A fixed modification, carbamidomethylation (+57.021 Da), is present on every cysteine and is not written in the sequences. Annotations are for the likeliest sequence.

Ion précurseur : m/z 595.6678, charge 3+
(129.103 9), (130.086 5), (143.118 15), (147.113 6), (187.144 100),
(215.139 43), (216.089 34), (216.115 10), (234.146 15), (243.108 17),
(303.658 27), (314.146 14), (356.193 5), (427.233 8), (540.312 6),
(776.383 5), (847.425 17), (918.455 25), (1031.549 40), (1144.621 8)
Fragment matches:
* 129.10 = y1-H2O
* 130.09 = y1-NH3
* 147.11 = y1
* 187.14 = a2
* 215.14 = b2
* 234.15 = y2
* 243.11 = internal NQ
* 314.15 = internal ANQ
* 356.19 = internal NQI
* 776.38 = y7
* 847.43 = y8
* 918.46 = y9
* 1031.55 = y10
* 1144.62 = y11
Peptide matches: {"TLIANQILAANQKGDSK": 0.99}
PTMs: none | Matched intensity: 76% | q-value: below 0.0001 | Protein's organism: Streptococcus mutans | Measured neutral mass: 1783.982 Da | Order taken from the database: T1-L2, I3-Q6, N11-D15

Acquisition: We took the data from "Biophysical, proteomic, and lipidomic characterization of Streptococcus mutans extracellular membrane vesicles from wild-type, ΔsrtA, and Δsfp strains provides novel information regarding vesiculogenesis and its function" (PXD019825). Taxonomy: Streptococcus mutans serotype C. The sample: material: cytoplasmic membrane; medium: Terleckyj defined medium; genotype: wild type. Proteolysis: trypsin. Acquisition was done on Q Exactive HF.